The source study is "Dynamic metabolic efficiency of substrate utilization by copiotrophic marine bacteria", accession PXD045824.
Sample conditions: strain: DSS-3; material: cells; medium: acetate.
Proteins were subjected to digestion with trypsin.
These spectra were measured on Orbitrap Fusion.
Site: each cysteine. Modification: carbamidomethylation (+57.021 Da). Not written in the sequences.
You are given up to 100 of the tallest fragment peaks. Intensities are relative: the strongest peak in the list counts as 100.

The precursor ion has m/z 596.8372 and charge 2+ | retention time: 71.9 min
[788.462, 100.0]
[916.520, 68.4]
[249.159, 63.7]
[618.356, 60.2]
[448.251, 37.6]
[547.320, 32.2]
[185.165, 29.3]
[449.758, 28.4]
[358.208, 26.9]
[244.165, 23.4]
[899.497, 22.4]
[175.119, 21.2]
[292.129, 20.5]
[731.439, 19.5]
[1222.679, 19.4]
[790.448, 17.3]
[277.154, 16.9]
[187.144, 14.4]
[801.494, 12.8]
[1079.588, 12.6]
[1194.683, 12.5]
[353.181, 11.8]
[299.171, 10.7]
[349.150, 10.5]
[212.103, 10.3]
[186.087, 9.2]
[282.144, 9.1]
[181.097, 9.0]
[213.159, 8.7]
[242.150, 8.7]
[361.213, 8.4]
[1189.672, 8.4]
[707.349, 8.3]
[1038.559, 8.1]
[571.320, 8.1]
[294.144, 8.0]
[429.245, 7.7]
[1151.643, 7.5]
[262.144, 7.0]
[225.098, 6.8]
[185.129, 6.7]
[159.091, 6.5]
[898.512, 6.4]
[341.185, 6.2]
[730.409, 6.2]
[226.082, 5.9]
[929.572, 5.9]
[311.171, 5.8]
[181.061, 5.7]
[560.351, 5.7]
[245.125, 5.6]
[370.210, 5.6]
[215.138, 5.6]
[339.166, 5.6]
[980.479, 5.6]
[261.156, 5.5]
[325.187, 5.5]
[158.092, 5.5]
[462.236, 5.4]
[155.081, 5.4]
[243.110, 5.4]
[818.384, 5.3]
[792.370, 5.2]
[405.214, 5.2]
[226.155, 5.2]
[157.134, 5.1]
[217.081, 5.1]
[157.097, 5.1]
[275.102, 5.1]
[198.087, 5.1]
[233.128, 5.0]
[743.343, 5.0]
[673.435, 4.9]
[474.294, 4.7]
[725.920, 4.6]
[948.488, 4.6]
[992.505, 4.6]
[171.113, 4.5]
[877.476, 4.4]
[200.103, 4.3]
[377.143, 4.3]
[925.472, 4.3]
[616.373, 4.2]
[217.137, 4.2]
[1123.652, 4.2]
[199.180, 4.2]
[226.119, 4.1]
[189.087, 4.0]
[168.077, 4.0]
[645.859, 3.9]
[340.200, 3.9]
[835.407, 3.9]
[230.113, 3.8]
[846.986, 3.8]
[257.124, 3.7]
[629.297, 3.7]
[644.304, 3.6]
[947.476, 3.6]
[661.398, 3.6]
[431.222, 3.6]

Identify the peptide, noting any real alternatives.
{"IYQGLAVSVSR": 0.99}

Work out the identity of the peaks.
- int. LA-CO, 157.134
- y1-NH3, 158.092
- int. GL, 171.113
- y1, 175.119
- int. LA, 185.129
- int. QG, 186.087
- int. GLA, 242.150
- y2-NH3, 245.125
- a2, 249.159
- b2, 277.154
- int. YQ, 292.129
- int. QGL, 299.171
- int. YQG, 349.150
- int. QGLA, 370.210
- b3, 405.214
- y4-NH3, 431.222
- y4, 448.251
- y9-H2O++, 449.758
- b4, 462.236
- y5, 547.320
- y6, 618.356
- y7, 731.439
- y8, 788.462
- y9-H2O, 898.512
- y9-NH3, 899.497
- y9, 916.520
- y10, 1079.588